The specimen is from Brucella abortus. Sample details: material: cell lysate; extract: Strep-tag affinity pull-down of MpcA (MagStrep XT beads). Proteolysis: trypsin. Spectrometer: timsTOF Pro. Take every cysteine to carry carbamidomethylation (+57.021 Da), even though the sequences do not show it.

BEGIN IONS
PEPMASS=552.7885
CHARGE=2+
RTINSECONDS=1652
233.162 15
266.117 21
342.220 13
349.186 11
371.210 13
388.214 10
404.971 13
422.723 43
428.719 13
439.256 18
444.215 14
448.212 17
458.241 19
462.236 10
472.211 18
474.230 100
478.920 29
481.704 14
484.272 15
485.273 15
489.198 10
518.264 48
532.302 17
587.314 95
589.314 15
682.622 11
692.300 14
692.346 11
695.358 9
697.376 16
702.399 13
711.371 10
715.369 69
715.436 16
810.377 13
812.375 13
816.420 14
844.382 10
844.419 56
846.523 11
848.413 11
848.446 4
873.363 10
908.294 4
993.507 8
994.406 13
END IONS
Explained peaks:
233.16 a2
349.19 y6-18(2+)
474.23 y4
518.26 b4
587.31 y5
697.38 y6-18
715.37 y6
844.42 y7
Proposed peptides: {"FLEQISPDR": 0.99}
Mods: none
Precursor error: +1.2 ppm
Matched intensity: 44%
Bond coverage: 4 of 8
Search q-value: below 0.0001
Protein's organism: Brucella abortus
Order not fixed by the main ion series: F1-L2, S6-R9